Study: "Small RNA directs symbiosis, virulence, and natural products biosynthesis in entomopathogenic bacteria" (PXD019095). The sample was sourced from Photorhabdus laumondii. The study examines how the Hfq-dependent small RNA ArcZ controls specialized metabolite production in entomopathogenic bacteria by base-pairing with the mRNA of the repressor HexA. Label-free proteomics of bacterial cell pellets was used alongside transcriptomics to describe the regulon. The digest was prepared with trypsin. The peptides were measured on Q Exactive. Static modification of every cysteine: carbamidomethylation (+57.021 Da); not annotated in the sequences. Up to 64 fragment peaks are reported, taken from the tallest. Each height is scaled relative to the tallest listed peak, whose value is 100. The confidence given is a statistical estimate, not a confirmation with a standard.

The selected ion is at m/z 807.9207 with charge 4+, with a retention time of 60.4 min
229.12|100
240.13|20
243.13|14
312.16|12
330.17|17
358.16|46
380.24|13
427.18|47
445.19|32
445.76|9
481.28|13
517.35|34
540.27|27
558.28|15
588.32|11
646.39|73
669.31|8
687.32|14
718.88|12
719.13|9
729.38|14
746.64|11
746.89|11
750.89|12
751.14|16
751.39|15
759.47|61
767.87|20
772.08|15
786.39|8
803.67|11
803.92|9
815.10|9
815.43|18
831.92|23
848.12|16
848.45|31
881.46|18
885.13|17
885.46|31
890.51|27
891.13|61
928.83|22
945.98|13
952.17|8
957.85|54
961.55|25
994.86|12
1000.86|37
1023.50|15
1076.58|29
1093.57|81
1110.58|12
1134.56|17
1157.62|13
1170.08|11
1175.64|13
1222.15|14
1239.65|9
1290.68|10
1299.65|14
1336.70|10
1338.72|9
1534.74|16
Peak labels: 517.35: y4, 646.39: y5, 759.47: y6, 380.24: y6++, 890.51: y7, 445.76: y7++, 961.55: y8, 481.28: y8++, 1076.58: y9, 1175.64: y10, 588.32: y10++, 1290.68: y11, 1534.74: y13, 767.87: y13++, 831.92: y14++, 881.46: y15++, 945.98: y16++, 1093.57: y19++, 729.38: y19+++, 1157.62: y20++, 772.08: y20+++, 1222.15: y21++, 815.10: y21+++, 848.12: y22+++, 891.13: y23+++, 928.83: y24+++, 957.85: y25+++, 1000.86: y26+++, 750.89: y26++++, 229.12: b2, 358.16: b3, 445.19: b4, 558.28: b5, 687.32: b6, 786.39: b7, 1239.65: b11, 1338.72: b12, 1134.56: b20++, 1170.08: b21++, 427.18: b4-H2O, 540.27: b5-H2O, 669.31: b6-H2O, 330.17: a3, 803.67: prec-NH3++++, 243.13: LE internal, 751.14: y26++++ isotope, 751.39: y26++++ 2nd isotope, 803.92: prec-NH3++++ isotope, 815.43: y21+++ isotope, 848.45: y22+++ isotope
Putative peptide: DLESIEVEKPVVEVKDEDVDAMLETLRK, 99%
Modified residues: none | Elemental formula: C139H234N34O51S | Precursor mass error: +1.7 ppm | Bonds covered: 21 of 27 | Protein match: Trigger factor (tig, Q7N0L2) | Protein positions: 119-146 | Neutral mass: 3227.654 Da